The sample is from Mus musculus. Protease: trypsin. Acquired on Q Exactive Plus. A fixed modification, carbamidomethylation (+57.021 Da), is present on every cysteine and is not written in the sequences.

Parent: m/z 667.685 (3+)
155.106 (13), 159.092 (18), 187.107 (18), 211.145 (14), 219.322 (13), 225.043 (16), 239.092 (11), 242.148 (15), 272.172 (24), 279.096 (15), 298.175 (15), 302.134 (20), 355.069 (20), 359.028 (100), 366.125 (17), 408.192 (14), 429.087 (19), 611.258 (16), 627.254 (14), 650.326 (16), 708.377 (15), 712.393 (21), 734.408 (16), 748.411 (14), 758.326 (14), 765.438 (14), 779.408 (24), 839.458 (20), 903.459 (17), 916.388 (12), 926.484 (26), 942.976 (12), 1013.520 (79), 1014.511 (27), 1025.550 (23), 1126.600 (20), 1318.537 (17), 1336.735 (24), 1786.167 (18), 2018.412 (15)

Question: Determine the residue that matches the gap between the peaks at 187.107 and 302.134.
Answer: The separation is 115.027, consistent with aspartate (D) at residue mass 115.027.

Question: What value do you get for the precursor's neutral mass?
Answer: From (m/z − 1.00728) × 3 we get 2000.033 Da.

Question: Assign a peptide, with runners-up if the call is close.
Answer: {"VSDYISPLLSFAAEHVPR": "99%"}

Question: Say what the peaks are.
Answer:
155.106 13 unassigned
159.092 18 unassigned
187.107 18 b2
211.145 14 unassigned
219.322 13 unassigned
225.043 16 unassigned
239.092 11 unassigned
242.148 15 unassigned
272.172 24 y2
279.096 15 unassigned
298.175 15 internal-ISP
302.134 20 b3
355.069 20 unassigned
359.028 100 unassigned
366.125 17 unassigned
408.192 14 unassigned
429.087 19 unassigned
611.258 16 unassigned
627.254 14 unassigned
650.326 16 unassigned
708.377 15 y6
712.393 21 y13(2+)
734.408 16 unassigned
748.411 14 unassigned
758.326 14 unassigned
765.438 14 unassigned
779.408 24 y7
839.458 20 unassigned
903.459 17 unassigned
916.388 12 unassigned
926.484 26 y8
942.976 12 y17-NH3(2+)
1013.520 79 y9
1014.511 27 unassigned
1025.550 23 unassigned
1126.600 20 y10
1318.537 17 unassigned
1336.735 24 y12
1786.167 18 unassigned
2018.412 15 unassigned

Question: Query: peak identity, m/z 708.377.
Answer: m/z 708.377 represents y6, namely the last 6 residues (AEHVPR), charge 1+.